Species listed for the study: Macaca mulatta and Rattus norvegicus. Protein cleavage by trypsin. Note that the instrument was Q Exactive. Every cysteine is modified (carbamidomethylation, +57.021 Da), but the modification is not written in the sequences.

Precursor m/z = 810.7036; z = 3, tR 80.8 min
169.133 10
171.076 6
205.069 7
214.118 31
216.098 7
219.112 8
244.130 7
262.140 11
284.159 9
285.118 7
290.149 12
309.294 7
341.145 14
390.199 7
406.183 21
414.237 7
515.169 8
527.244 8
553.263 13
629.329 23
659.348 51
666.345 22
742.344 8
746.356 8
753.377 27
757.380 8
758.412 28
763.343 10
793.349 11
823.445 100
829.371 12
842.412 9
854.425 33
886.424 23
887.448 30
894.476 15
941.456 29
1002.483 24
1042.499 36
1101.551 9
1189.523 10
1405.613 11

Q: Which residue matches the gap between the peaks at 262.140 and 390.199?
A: Difference 128.059, in line with glutamine (Q) (residue mass 128.059).

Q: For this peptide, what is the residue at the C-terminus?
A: K = lysine.

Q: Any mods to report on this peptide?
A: Yes. Modification(s): oxidation on M13.

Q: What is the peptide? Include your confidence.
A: QSSPDQVSPVSEM[Oxidation]TSTSLYQDK (99%)

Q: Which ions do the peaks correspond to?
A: 1042.499 (y9); 854.425 (y7); 941.456 (y8); 753.377 (y6); 666.345 (y5); 341.145 (PDQ internal); 553.263 (y4); 829.371 (b8); 262.140 (y2); 1405.613 (y12); 284.159 (VSP internal); 527.244 (PDQVS internal); 390.199 (y3); 216.098 (b2); 285.118 (b3-H2O); 244.130 (y2-H2O)